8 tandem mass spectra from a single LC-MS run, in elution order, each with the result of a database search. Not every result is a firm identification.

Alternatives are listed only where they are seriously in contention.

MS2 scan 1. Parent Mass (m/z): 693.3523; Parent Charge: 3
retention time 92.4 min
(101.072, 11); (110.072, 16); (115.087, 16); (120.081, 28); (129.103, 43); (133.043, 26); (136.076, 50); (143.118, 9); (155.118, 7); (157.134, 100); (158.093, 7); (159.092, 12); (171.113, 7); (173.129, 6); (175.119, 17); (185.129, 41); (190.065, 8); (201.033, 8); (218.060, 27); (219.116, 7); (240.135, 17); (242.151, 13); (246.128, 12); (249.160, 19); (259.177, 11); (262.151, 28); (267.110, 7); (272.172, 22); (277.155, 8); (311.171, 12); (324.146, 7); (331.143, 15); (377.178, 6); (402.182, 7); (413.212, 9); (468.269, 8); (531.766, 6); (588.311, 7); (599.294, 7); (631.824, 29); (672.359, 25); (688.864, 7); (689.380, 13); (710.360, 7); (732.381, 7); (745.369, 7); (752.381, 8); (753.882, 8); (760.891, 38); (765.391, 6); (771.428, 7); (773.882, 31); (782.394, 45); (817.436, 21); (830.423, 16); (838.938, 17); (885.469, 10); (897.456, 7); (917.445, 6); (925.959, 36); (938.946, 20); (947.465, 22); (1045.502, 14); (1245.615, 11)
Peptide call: ALGC[Carbamidomethyl]LGSR[Deamidated]SLC[Carbamidomethyl]NVGFGRPR [0.98]
Bonds covered: 11 of 18
Source protein: Keratin, type II cuticular Hb2 (KRT82, Q9NSB4)
Precursor neutral mass: 2077.035 Da
Marked peaks: 120.081 immonium F; 133.043 immonium C(cam); 143.118 int(LG-CO); 157.134 a2; 158.093 y1-NH3; 171.113 int(LG); 175.119 y1; 185.129 b2; 190.065 int(GC[Carbamidomethyl]-CO); 218.060 int(GC[Carbamidomethyl]); 242.151 b3; 272.172 y2; 331.143 int(LGC[Carbamidomethyl]); 402.182 b4; 468.269 y4-NH3; 531.766 y9 2+; 588.311 y10 2+; 631.824 y11 2+; 672.359 y6-NH3; 689.380 y6; 745.369 y13-NH3 2+; 753.882 y13 2+; 771.428 y7-NH3; 773.882 y14-NH3 2+; 782.394 y14 2+; 830.423 y15-NH3 2+; 838.938 y15 2+; 885.469 y8-NH3; 938.946 y17-NH3 2+; 947.465 y17 2+; 1045.502 y9-NH3; 1245.615 y11-NH3

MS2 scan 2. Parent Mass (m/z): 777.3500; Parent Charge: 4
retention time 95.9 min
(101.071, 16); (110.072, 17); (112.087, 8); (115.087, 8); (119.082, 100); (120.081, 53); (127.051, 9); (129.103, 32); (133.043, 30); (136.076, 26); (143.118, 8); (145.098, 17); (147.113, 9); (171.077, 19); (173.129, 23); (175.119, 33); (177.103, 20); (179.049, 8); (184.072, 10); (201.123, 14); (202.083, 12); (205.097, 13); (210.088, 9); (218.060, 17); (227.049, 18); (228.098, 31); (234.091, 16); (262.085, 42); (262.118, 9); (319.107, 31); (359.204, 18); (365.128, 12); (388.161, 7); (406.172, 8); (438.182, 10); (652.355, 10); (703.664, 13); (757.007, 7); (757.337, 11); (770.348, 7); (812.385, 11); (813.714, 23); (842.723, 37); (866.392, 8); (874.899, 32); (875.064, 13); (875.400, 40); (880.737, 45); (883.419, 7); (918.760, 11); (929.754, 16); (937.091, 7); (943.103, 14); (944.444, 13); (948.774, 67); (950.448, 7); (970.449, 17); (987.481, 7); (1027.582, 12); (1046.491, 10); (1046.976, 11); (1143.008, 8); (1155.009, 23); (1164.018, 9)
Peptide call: TC[Carbamidomethyl]GFNSIGC[Carbamidomethyl]GFRPGNFSC[Carbamidomethyl]VSAC[Carbamidomethyl]GPRPSR at M+1 [0.75] or TC[Carbamidomethyl]GFNSIGC[Carbamidomethyl]GFRPGN[Deamidated]FSC[Carbamidomethyl]VSAC[Carbamidomethyl]GPRPSR [0.15] or none of these [0.10]
Source protein: Keratin, type II cuticular Hb3 (KRT83, P78385)
Precursor neutral mass: 3105.371 Da (M+1 peak)
Marked peaks, taking the likeliest candidate: 112.087 immonium R-NH3; 120.081 immonium F; 133.043 immonium C(cam); 173.129 int(SI-CO); 175.119 y1; 177.103 int(GF-CO); 184.072 int(NS-H2O); 201.123 int(SI); 202.083 int(NS); 205.097 int(GF); 218.060 int(C[Carbamidomethyl]G); 234.091 a2; 262.085 b2; 262.118 int(FN); 319.107 b3; 359.204 y3; 365.128 int(C[Carbamidomethyl]GF); 406.172 int(GFNS); 652.355 y6-NH3; 703.664 y19 3+; 757.007 y20 3+; 757.337 y20 3+ isotope; 812.385 y7-NH3; 813.714 y22 3+; 842.723 y23 3+; 866.392 y16-NH3 2+; 874.899 y16 2+; 875.400 y16 2+ isotope; 880.737 y24 3+; 883.419 y8-NH3; 929.754 y25 3+; 944.444 y17-NH3 2+; 948.774 y26 3+; 970.449 y9-NH3; 987.481 y9; 1046.491 y19-NH3 2+; 1155.009 y21-NH3 2+

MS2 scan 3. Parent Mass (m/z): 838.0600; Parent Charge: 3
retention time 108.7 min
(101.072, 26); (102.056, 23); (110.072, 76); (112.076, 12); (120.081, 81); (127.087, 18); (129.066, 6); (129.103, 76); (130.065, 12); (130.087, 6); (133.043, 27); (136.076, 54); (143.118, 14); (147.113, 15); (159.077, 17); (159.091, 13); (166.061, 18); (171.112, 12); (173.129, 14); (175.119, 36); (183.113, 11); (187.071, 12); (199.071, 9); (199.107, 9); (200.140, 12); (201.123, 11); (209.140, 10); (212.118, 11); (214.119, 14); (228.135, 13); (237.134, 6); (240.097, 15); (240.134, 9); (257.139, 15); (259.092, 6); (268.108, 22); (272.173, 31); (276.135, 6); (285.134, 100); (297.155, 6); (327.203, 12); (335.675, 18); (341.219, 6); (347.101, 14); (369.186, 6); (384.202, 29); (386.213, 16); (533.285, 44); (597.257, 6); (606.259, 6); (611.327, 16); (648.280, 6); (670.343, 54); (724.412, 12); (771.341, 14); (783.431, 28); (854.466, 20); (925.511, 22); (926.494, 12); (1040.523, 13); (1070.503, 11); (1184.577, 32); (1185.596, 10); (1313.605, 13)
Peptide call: FHVNLLC[Carbamidomethyl]GEEQ[Deamidated]GSDAALHFNPR [0.90] or FHVNLLC[Carbamidomethyl]GEEQGSDAALHFNPR at M+1 [0.10]
Deamidation and a 13C precursor both add about 1 Da.
Bonds covered: 16 of 21
Source protein: Galectin-7 (LGALS7, P47929)
Precursor neutral mass: 2511.158 Da
Marked peaks, taking the likeliest candidate: 102.056 immonium E; 110.072 immonium H; 120.081 immonium F; 133.043 immonium C(cam); 159.077 int(GE-CO); 175.119 y1; 187.071 int(GE); 200.140 int(NL-CO); 209.140 int(HV-CO); 214.119 int(VN); 228.135 int(NL); 237.134 int(HV); 257.139 a2; 259.092 int(EE); 272.173 y2; 285.134 b2; 327.203 int(VNL); 335.675 y5 2+; 341.219 int(NLL); 347.101 int(C[Carbamidomethyl]GE); 369.186 y3-NH3; 384.202 b3; 386.213 y3; 533.285 y4; 611.327 b5; 670.343 y5; 724.412 b6; 783.431 y6; 854.466 y7; 925.511 y8; 1040.523 y9; 1070.503 b9; 1184.577 y11; 1313.605 y12

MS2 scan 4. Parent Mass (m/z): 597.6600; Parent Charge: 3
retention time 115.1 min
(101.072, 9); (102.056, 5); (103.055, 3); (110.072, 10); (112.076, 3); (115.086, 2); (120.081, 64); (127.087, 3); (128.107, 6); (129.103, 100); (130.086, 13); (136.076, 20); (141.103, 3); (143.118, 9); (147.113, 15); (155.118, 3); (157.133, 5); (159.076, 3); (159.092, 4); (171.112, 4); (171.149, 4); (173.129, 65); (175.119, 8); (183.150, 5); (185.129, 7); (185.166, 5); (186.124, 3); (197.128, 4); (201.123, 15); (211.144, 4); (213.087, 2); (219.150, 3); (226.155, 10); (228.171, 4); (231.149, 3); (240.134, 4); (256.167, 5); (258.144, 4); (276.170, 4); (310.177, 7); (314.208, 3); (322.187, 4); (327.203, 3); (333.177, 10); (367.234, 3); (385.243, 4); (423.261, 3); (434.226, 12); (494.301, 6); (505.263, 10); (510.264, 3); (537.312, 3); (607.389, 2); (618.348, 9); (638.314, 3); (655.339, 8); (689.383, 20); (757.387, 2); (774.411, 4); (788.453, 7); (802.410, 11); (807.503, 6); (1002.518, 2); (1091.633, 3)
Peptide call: TVPKTVDNFVALATGEK at M+1 [0.85] or none of these [0.15]
Bonds covered: 8 of 16
Source protein: Peptidyl-prolyl cis-trans isomerase B (PPIB, P23284)
Precursor neutral mass: 1789.958 Da (M+1 peak)
Marked peaks: 102.056 immonium E; 120.081 immonium F; 129.103 y1-H2O; 130.086 y1-NH3; 143.118 int(VA-CO); 147.113 y1; 157.133 int(AL-CO); 159.076 int(TG); 171.112 int(VA); 173.129 a2; 185.129 int(AL); 197.128 int(VP); 201.123 b2; 226.155 int(PK); 256.167 int(ALA); 258.144 y2-H2O; 327.203 int(PKT); 333.177 y3; 434.226 y4; 505.263 y5; 618.348 y6; 655.339 int(PKTVDN); 689.383 y7; 788.453 y8; 1002.518 b9

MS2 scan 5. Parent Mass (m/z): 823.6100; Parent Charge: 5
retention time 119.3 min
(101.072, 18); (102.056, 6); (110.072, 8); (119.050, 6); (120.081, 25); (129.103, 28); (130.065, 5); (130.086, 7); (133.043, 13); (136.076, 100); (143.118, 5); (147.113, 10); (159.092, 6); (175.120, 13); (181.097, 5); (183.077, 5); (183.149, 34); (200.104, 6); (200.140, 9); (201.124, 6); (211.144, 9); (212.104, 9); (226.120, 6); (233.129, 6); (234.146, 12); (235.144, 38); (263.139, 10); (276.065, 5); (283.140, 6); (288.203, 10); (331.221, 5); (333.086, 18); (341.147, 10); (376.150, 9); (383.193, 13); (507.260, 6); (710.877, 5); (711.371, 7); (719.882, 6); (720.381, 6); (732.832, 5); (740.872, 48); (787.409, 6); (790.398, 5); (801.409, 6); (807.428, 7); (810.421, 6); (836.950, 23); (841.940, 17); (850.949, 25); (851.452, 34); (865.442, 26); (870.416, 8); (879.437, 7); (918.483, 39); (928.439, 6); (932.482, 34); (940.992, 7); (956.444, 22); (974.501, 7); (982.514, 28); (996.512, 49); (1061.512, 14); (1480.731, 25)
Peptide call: YVSSGC[Carbamidomethyl]RPLRPLLNSYQPIGDC[Carbamidomethyl]VPNAYRPQFC[Carbamidomethyl]LSK at M+1 [0.90]
Bonds covered: 13 of 34
Source protein: Keratin-associated protein 26-1 (KRTAP26-1, Q6PEX3)
Precursor neutral mass: 4113.014 Da (M+1 peak)
Marked peaks: 101.072 immonium Q; 120.081 immonium F; 129.103 y1-H2O; 130.086 y1-NH3; 133.043 immonium C(cam); 136.076 immonium Y; 147.113 y1; 183.149 int(PL-CO); 201.124 int(LS); 211.144 int(PL); 212.104 int(PN); 226.120 int(QP); 234.146 y2; 235.144 a2; 263.139 b2; 276.065 int(DC[Carbamidomethyl]); 283.140 int(PNA); 333.086 int(GDC[Carbamidomethyl]); 383.193 int(PIGD); 507.260 y4; 740.872 y12 2+; 790.398 y13 2+; 807.428 b14 2+; 841.940 b15-H2O 2+; 850.949 b15 2+; 851.452 b15 2+ isotope; 870.416 y14 2+; 879.437 y7; 932.482 b16 2+; 956.444 y16 2+; 996.512 b17 2+; 1061.512 y18 2+; 1480.731 y12

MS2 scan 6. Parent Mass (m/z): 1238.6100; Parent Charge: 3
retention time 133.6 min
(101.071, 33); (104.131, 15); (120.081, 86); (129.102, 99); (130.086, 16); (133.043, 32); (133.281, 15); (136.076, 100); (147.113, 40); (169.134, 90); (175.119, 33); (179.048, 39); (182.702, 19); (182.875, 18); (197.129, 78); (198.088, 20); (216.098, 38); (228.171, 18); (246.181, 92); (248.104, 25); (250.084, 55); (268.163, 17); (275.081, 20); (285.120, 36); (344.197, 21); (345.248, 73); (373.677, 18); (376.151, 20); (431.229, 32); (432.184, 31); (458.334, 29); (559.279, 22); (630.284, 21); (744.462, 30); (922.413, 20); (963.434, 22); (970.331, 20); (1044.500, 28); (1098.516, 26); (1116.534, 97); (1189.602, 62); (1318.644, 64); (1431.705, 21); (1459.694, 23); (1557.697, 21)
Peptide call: VKVM[Oxidation]DINDNAPVFSQSVYTASIEENSDANTLVVK [0.90]
Bonds covered: 9 of 33
Source protein: Desmoglein-4 (DSG4, Q86SJ6)
Precursor neutral mass: 3712.808 Da
Marked peaks: 101.071 immonium Q; 120.081 immonium F; 129.102 y1-H2O; 130.086 y1-NH3; 136.076 immonium Y; 147.113 y1; 169.134 int(PV-CO); 197.129 int(PV); 198.088 int(SQ-H2O); 216.098 int(SQ); 228.171 b2; 246.181 y2; 268.163 int(APV); 344.197 int(PVF); 345.248 y3; 376.151 int(M[Oxidation]DI); 431.229 int(PVFS); 458.334 y4; 744.462 y7; 1116.534 b10; 1189.602 y11; 1318.644 y12

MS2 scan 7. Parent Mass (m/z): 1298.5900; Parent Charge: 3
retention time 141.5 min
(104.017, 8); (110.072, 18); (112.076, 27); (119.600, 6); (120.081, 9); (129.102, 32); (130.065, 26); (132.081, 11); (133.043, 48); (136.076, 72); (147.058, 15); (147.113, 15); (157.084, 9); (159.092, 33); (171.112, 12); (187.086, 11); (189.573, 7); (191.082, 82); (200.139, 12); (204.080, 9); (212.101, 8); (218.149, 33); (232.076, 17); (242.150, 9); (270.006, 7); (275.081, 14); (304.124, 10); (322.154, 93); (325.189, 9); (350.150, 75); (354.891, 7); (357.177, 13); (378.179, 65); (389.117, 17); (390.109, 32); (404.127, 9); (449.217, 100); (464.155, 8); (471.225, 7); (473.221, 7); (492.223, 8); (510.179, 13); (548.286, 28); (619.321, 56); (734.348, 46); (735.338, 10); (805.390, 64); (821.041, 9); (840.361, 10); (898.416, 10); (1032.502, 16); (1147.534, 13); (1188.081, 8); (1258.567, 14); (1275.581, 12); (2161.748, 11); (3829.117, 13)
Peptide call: YWC[Carbamidomethyl]NDGK[Carbamyl]TPGAVNAC[Carbamidomethyl]HLSC[Carbamidomethyl]SALLQDNIADAVAC[Carbamidomethyl]AK [0.85] or none of these [0.15]
Bonds covered: 13 of 34
Source protein: Lysozyme C (LYZ, P61626)
Precursor neutral mass: 3892.748 Da
Marked peaks: 110.072 immonium H; 129.102 y1-H2O; 133.043 immonium C(cam); 136.076 immonium Y; 147.113 y1; 159.092 immonium W; 171.112 int(AV); 200.139 y2-H2O; 204.080 int(AC[Carbamidomethyl]-CO); 218.149 y2; 232.076 int(AC[Carbamidomethyl]); 242.150 int(LQ); 275.081 int(C[Carbamidomethyl]N); 322.154 a2; 325.189 int(PGAV); 350.150 b2; 357.177 int(LQD); 378.179 y3; 390.109 int(C[Carbamidomethyl]ND); 449.217 y4; 510.179 b3; 548.286 y5; 619.321 y6; 734.348 y7; 805.390 y8; 1032.502 y10; 1147.534 y11; 1258.567 y12-NH3; 1275.581 y12

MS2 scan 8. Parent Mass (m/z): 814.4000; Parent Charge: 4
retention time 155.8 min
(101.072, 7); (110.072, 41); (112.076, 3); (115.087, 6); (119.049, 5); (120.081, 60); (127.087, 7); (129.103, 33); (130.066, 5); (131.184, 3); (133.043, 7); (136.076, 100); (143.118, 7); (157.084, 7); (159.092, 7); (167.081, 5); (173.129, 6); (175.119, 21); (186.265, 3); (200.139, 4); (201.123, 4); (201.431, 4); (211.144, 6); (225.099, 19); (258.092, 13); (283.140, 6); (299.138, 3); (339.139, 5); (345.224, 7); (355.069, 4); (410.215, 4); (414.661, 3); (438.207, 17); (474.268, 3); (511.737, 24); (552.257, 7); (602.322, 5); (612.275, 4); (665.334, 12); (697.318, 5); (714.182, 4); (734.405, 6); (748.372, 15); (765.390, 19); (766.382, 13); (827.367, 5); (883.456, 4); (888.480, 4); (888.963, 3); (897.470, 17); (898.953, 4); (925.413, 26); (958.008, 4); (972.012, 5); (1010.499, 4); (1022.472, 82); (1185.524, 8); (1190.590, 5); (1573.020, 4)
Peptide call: HSNVNLTIFTARLYYFQYPC[Carbamidomethyl]YQEGLR at M+1 [0.60] or HSNVNLTIFTARLYYFQ[Deamidated]YPC[Carbamidomethyl]YQEGLR [0.30]
Deamidation and a 13C precursor both add about 1 Da.
Source protein: DNA dC->dU-editing enzyme APOBEC-3C (APOBEC3C, Q9NRW3)
Precursor neutral mass: 3253.571 Da (M+1 peak)
Marked peaks, taking the likeliest candidate: 101.072 immonium Q; 110.072 immonium H; 120.081 immonium F; 133.043 immonium C(cam); 136.076 immonium Y; 175.119 y1; 225.099 b2; 258.092 int(PC[Carbamidomethyl]); 339.139 b3; 345.224 y3; 410.215 a4; 438.207 b4; 474.268 y4; 511.737 y8 2+; 552.257 b5; 602.322 y5; 665.334 b6; 734.405 b13 2+; 748.372 b7-H2O; 765.390 y6; 766.382 b7; 888.963 b15-NH3 2+; 897.470 b15 2+; 925.413 y7; 1010.499 y24 3+; 1022.472 y8; 1185.524 y9

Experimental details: The sample under study is from Homo sapiens. Experimental condition: material: peripheral blood mononuclear cells; treatment: inflammatory stimulation; extract: nuclear proteins; method: Q Exactive LC-MS/MS. Protease for the digest: trypsin. The experiment used HCD for fragmentation.